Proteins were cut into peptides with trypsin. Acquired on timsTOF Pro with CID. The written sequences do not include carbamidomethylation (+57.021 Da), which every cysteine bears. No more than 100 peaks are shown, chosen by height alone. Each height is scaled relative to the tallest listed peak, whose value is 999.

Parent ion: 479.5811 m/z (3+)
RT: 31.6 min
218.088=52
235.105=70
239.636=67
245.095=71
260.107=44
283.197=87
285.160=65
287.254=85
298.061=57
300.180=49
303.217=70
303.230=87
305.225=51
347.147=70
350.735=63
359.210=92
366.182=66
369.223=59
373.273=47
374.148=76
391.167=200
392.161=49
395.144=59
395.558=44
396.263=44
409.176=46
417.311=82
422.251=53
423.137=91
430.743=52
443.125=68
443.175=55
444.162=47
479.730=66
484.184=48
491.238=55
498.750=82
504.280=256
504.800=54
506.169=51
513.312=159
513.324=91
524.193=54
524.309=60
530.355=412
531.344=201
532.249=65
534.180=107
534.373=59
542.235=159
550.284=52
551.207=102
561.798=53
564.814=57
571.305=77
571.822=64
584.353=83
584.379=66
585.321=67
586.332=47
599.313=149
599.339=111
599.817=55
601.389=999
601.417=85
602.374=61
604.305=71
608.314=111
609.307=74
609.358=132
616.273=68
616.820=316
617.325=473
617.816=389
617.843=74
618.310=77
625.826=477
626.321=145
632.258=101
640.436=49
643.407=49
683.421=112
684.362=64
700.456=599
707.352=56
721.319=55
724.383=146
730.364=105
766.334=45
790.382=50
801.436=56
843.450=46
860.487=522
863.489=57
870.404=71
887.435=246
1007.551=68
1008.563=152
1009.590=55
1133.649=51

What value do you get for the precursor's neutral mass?
M = (m/z − 1.00728) × 3 = 1435.721 Da.

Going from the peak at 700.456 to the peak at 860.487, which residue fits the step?
Peak-to-peak difference 160.031; matches cysteine (C) with carbamidomethylation, residue mass 160.031.

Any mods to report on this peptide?
No modification to report.

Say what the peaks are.
y2 at 303.217 | y4 at 530.355 | y5 at 601.389 | y6 at 700.456 | y6²⁺ at 350.735 | y7 at 860.487 | y7²⁺ at 430.743 | y8 at 1007.551 | y8²⁺ at 504.280 | y9²⁺ at 561.798 | y10²⁺ at 625.826 | y4-NH3 at 513.312 | y5-NH3 at 584.353 | y6-NH3 at 683.421 | y7-NH3 at 843.450 | y10-H2O²⁺ at 616.820 | y10-NH3²⁺ at 617.325 | internal-VAN at 285.160 | internal-QDF at 391.167 | internal-DFC at 423.137

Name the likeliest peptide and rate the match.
{"SVQDFCVANLKR": 0.99}

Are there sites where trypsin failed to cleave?
The enzyme failed to cut after K11, giving a count of 1.

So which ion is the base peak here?
m/z 601.389 is labelled y5, which refers to the last 5 residues (ANLKR), charge 1+.